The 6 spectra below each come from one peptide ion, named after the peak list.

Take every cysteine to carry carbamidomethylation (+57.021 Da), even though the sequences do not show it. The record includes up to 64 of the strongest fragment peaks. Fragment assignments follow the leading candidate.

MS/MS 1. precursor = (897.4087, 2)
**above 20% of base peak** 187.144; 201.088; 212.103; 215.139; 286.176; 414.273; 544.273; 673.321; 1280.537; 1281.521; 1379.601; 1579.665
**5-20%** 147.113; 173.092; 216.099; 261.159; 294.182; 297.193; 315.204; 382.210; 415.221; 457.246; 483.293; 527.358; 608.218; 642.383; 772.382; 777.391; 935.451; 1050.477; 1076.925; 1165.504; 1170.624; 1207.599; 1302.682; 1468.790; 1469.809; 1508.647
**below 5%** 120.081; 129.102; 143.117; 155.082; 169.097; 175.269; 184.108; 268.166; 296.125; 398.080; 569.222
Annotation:
m/z 187.144: a2
m/z 215.139: b2
m/z 1280.537: y10
m/z 1379.601: y11
m/z 1579.665: y13
m/z 286.176: b3
m/z 544.273: y4
m/z 673.321: y5
m/z 201.088: internal AE
m/z 1165.504: y9
m/z 294.182: y2
m/z 1508.647: y12
m/z 147.113: y1
m/z 772.382: y6
m/z 935.451: y7
m/z 415.221: b4
m/z 173.092: internal AE-CO
m/z 1050.477: y8
m/z 457.246: y3
m/z 268.166: b3-H2O
m/z 120.081: imm(F)
m/z 129.102: y1-H2O
Matches:
#1 TLAEVDDDYVESYFK (0.99)
Explained intensity: 67%
Order taken from the database: T1-L2

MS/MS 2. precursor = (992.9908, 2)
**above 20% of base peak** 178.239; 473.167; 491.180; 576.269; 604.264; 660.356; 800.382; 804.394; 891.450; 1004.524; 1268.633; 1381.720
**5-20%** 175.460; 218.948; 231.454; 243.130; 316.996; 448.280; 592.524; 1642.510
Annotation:
m/z 491.180: b4
m/z 891.450: y9
m/z 1268.633: y12
m/z 604.264: b5
m/z 1004.524: y10
m/z 473.167: b4-H2O
m/z 800.382: b7-H2O
m/z 660.356: y6
m/z 576.269: a5
m/z 804.394: y8
m/z 1381.720: y13
m/z 448.280: y4
Matches:
#1 [Gln->pyro-Glu]-QYTDILTYISGSPDTTVK (0.90)
Explained intensity: 76%
Order taken from the database: Q1-D4, T7-Y8, G11-S12, P13-D14, T15-K18

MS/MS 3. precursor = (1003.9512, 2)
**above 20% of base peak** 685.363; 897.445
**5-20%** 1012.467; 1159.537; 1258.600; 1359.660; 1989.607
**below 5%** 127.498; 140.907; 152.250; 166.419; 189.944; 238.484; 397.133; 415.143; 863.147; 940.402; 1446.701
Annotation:
m/z 685.363: y6
m/z 897.445: y8
m/z 1159.537: y10
m/z 1012.467: y9
m/z 1359.660: y12
m/z 1258.600: y11
m/z 1446.701: y13
m/z 415.143: b4-NH3
Matches:
#1 QDSTESTVFDPDPANVER (0.90)
Explained intensity: 85%
Order taken from the database: Q1-E5, P11-D12, P13-R18

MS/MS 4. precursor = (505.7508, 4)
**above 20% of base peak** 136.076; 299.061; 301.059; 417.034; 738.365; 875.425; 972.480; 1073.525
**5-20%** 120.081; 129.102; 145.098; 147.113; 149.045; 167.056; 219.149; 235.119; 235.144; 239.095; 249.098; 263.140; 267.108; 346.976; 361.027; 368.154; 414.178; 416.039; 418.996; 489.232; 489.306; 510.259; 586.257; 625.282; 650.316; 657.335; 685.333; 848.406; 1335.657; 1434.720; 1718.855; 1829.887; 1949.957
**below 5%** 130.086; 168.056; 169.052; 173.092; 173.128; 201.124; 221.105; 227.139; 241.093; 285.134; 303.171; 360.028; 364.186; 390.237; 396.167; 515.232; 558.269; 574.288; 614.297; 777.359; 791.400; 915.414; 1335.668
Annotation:
m/z 972.480: y8
m/z 875.425: y7
m/z 1073.525: y9
m/z 738.365: y6
m/z 136.076: imm(Y)
m/z 1718.855: y14
m/z 657.335: a6
m/z 625.282: y5
m/z 685.333: b6
m/z 263.140: internal VY
m/z 120.081: imm(F)
m/z 1335.657: y11
m/z 147.113: y1
m/z 586.257: b5
m/z 235.144: internal VY-CO
m/z 510.259: y4
m/z 650.316: y16+++
m/z 145.098: a2
m/z 368.154: internal TEH
m/z 235.119: internal PH
m/z 267.108: internal EH
m/z 129.102: y1-H2O
m/z 1434.720: y12
m/z 249.098: internal EH-H2O
m/z 1829.887: y15-H2O
m/z 414.178: internal EHF
m/z 848.406: b7
m/z 791.400: y13++
m/z 201.124: internal VT
m/z 364.186: internal YVT
m/z 173.128: internal VT-CO
m/z 558.269: a5
m/z 396.167: internal EHF-H2O
m/z 285.134: internal HF
m/z 130.086: y1-NH3
m/z 173.092: b2
Matches:
#1 ATEHFVYVTPHIDFSEK (0.99)
Explained intensity: 65%
Order taken from the database: F14-E16

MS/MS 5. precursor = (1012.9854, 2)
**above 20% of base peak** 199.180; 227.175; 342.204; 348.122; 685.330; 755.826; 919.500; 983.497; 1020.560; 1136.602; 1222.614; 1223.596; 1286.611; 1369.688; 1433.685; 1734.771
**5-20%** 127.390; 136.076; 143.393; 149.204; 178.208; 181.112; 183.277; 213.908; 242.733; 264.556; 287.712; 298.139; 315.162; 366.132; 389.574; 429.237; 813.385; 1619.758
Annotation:
m/z 1222.614: y11-CH4SO
m/z 1286.611: y11
m/z 199.180: a2
m/z 1433.685: y12
m/z 919.500: y8-CH4SO
m/z 227.175: b2
m/z 983.497: y8
m/z 342.204: b3
m/z 685.330: y5
m/z 348.122: internal DSY-H2O
m/z 813.385: y6
m/z 366.132: internal DSY
m/z 136.076: imm(Y)
m/z 429.237: b4
Matches:
#1 LIDSYFSDTGLQYSM[Oxidation]IR (0.99)
Explained intensity: 57%
Order taken from the database: S7-T9, G10-L11, Y13-R17

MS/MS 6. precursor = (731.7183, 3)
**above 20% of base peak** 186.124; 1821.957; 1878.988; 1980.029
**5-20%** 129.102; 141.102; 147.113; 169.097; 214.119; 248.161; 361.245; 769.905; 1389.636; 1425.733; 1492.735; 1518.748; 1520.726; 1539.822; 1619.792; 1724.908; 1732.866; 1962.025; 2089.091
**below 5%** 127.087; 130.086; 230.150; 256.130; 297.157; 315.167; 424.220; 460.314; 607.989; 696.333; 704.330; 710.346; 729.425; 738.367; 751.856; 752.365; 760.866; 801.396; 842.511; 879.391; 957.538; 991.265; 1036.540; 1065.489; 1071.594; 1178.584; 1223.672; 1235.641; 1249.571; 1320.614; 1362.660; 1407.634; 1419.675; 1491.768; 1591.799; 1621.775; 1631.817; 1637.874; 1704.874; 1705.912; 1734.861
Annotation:
m/z 1980.029: y18
m/z 186.124: a2
m/z 1878.988: y17
m/z 1821.957: y16
m/z 214.119: b2
m/z 248.161: y2
m/z 361.245: y3
m/z 1962.025: y18-H2O
m/z 1724.908: y15
m/z 1425.733: y12
m/z 147.113: y1
m/z 769.905: y13++
m/z 129.102: y1-H2O
m/z 1637.874: y14
m/z 460.314: y4
m/z 315.167: b3
m/z 230.150: y2-H2O
m/z 130.086: y1-NH3
m/z 297.157: b3-H2O
m/z 256.130: internal TGP
m/z 1223.672: y10
Matches:
#1 NVTGPSVISDRDYESLVLTK (0.99)
Explained intensity: 68%
Order taken from the database: N1-V2, S9-D10, R11-L16

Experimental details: Species listed for the study: Spodoptera frugiperda and Trichoplusia ni. The protein sample was treated with trypsin for digestion. Fragments with a clear isotope pattern were recalculated as singly charged ions.